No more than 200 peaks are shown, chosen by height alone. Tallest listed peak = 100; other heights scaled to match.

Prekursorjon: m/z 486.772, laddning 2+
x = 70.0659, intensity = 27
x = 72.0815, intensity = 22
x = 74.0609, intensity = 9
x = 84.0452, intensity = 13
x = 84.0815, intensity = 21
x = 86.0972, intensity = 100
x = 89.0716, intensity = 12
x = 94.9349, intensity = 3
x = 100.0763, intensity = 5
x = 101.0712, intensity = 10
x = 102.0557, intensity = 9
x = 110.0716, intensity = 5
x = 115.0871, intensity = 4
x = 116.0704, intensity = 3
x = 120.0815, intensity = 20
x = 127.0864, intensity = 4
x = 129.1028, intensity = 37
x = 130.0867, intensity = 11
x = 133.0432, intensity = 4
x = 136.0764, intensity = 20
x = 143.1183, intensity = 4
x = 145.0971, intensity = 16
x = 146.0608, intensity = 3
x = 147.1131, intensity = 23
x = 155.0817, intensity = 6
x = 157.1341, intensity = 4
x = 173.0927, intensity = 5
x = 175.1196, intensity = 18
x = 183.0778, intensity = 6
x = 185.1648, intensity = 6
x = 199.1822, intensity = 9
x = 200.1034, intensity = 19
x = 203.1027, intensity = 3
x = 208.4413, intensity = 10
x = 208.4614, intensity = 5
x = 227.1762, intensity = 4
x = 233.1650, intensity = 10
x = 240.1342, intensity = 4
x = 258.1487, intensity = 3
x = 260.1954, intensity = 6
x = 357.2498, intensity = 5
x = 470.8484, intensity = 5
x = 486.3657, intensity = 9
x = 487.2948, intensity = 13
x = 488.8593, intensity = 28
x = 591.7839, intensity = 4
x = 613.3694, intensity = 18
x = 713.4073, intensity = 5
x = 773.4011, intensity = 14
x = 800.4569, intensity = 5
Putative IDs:
- ATSGPTTPLK - very strong, 99%
Formula: C42H73N11O15
Observed mass: 971.529 Da
Peak assignments: 70.0659 [immonium P], 74.0609 [immonium T], 84.0815 [immonium K-NH3], 86.0972 [immonium L/I], 129.1028 [y1-H2O], 130.0867 [y1-NH3], 145.0971 [a2], 147.1131 [y1], 155.0817 [b2-H2O], 173.0927 [b2], 260.1954 [y2], 357.2498 [y3], 713.4073 [y7], 800.4569 [y8]

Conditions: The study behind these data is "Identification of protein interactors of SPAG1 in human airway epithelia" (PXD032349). Sample: Homo sapiens. The protein sample was treated with trypsin for digestion. Fragmentation: HCD; instrument: Q Exactive HF.